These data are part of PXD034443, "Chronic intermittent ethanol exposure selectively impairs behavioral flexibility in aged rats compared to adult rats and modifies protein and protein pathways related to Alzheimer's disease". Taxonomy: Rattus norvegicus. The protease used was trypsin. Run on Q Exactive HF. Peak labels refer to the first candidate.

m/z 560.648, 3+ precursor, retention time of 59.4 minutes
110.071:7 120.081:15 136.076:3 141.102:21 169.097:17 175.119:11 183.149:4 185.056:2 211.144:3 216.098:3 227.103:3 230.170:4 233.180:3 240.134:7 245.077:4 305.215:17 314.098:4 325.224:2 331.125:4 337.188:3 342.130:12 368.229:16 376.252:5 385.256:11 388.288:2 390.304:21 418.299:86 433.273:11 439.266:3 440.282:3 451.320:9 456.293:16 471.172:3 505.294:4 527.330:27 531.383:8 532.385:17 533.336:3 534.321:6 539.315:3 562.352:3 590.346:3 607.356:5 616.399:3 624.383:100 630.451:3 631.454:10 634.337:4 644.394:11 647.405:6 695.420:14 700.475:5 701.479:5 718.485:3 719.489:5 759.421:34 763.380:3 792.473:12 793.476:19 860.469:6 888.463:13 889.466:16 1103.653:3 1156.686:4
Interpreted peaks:
m/z 175.119: y1
m/z 385.256: y3
m/z 456.293: y4
m/z 527.330: y5
m/z 624.383: y6
m/z 695.420: y7
m/z 792.473: y8
m/z 418.299: b1
m/z 644.394: b3
m/z 759.421: b4
m/z 888.463: b5
m/z 368.229: y3-NH3
m/z 439.266: y4-NH3
m/z 607.356: y6-NH3
m/z 390.304: a1
m/z 616.399: a3
m/z 860.469: a5
m/z 141.102: int. PA-CO
m/z 169.097: int. PA
m/z 183.149: int. PL-CO
m/z 211.144: int. PL
m/z 227.103: int. PE
m/z 240.134: int. APA
m/z 245.077: int. ED
m/z 337.188: int. PAPA
m/z 342.130: int. PED
m/z 471.172: int. PEDE
m/z 305.215: cleaved tag
ID: (tmtpro)-LPEDEPAPAAPLR (very high)
Modified residues: a TMTpro tag on the N-terminus
Formula: C69[13C]7H123N17[15N]2O23
Intensity explained: 70%
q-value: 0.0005
From protein: Glutathione hydrolase 7 (Ggt7, Q99MZ4)
Position in protein: 30-42
Taxon: Rattus norvegicus
Order not fixed by the main ion series: P2-E3, P11-L12